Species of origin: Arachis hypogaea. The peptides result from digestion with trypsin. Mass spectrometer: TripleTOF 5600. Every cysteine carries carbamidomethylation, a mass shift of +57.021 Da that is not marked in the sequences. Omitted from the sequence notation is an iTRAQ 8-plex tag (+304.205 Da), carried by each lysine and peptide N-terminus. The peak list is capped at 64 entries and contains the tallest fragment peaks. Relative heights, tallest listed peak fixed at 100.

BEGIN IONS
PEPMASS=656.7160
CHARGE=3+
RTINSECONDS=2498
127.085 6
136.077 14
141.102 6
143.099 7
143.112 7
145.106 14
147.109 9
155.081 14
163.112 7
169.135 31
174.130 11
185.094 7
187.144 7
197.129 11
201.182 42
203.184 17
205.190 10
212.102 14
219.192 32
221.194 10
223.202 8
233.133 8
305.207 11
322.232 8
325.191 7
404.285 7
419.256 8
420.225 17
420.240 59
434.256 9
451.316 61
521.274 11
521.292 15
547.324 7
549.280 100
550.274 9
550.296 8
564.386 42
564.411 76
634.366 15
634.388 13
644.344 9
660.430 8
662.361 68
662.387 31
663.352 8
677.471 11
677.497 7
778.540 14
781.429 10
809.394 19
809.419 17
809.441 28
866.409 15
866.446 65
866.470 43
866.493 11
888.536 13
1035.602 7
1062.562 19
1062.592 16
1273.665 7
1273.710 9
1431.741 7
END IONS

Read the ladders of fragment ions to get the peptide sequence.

The precursor appears at m/z 656.7160 with charge 3+; its neutral mass is 1967.126 Da.

y series, read from the C-terminus, beginning at water plus a proton (19.018):
y1 451.316: +432.298 = K(+304.21)
y2 564.411: +113.095 = L/I
y3 677.497: +113.086 = L/I
y4 778.540: +101.043 = T
From the last y ion to the intact peptide (MH+): 1189.59 = an open gap

b ions in order from the N-terminus, measured from a proton (1.007):
b1 420.240: +419.233 = D with the terminal +304.21
b2 549.280: +129.040 = E
b3 662.361: +113.081 = L/I
b4 809.441: +147.080 = F
b5 866.446: +57.005 = G

The complement of y 778.540 lies 324.15 from b 866.446: an open gap

Sequence with mass gaps: DELFG(324.15 Da)TLLK. Leu and Ile weigh the same, so both are written L.

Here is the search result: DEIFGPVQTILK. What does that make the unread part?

The gap of 324.15 is PVQ, calculated 324.180.
Its calculated mass is 1967.155 Da, and the precursor gives 1967.126.

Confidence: very strong, 99%
Fragment ions: 155.081 (int. GP) | 169.135 (int. PV-CO) | 197.129 (int. PV) | 325.191 (int. PVQ) | 420.240 (b1) | 451.316 (y1) | 521.292 (a2) | 549.280 (b2) | 564.411 (y2) | 634.366 (a3) | 644.344 (b3-H2O) | 662.361 (b3) | 677.497 (y3) | 778.540 (y4) | 809.441 (b4) | 866.446 (b5) | 1062.592 (b7) | 1273.665 (b9-H2O)